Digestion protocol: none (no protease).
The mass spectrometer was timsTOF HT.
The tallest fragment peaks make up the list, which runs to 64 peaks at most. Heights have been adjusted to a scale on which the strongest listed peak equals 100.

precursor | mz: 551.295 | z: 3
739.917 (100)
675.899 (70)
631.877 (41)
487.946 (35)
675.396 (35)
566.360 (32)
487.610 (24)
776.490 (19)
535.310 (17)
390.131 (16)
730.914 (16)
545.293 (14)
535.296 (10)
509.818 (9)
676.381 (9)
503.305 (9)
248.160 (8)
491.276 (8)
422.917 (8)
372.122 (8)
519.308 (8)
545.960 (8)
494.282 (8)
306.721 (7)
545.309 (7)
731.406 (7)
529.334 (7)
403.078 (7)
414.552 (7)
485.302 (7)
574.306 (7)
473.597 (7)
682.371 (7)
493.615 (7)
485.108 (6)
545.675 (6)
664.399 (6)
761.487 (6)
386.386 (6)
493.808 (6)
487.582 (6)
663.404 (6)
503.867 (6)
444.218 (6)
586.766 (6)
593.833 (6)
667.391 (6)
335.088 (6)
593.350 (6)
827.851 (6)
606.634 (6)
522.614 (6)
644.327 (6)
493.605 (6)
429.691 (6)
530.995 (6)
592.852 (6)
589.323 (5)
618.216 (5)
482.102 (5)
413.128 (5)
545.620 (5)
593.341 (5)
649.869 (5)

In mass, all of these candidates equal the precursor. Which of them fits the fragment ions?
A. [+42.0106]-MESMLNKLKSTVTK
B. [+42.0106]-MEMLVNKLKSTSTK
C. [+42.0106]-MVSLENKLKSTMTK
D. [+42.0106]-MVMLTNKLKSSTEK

Pick A, [+42.0106]-MESMLNKLKSTVTK. The matched b and y ions number 10 for A, 3 for B, 2 for C and 1 for D.

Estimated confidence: 99%
Assignments: 739.917: y_13(2+) | 631.877: y_11(2+) | 675.396: y_12(2+) | 566.360: y_10(2+) | 776.490: y_7 | 535.310: y_5 | 390.131: b_3 | 730.914: y_13-H2O(2+) | 545.293: precursor-H2O(3+) | 509.818: y_9(2+) | 248.160: y_2 | 372.122: b_3-H2O | 545.960: precursor-NH3(3+) 13C | 731.406: y_13-NH3(2+) | 493.615: y_13(3+) | 663.404: y_6 | 644.327: b_11-H2O(2+) | 545.620: precursor-NH3(3+)